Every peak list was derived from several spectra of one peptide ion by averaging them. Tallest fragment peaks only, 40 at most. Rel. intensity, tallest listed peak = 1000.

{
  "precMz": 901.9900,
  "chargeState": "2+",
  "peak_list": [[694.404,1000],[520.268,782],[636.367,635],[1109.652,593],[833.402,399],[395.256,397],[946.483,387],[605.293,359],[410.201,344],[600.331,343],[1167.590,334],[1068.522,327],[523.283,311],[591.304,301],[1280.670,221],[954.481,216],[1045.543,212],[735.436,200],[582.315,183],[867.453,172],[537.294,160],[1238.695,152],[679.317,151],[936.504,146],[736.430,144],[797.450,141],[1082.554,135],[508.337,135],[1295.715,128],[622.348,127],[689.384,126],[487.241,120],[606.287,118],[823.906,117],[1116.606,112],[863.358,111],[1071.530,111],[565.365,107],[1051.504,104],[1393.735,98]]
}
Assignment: VYFLLVNSYIAPFEK - confident
Modified residues: none; Bond coverage: 8 of 14
Fragment matches:
520.268 → y4
636.367 → b5
410.201 → b3
1167.590 → y10
1068.522 → y9
523.283 → b4
591.304 → y5
1280.670 → y11
954.481 → y8
735.436 → b6
867.453 → y7
537.294 → internal YFLL
936.504 → b8
736.430 → b6 13C
1051.504 → y9-NH3
1393.735 → y12

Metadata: Origin (species): Zea mays. Fragmentation used: CID.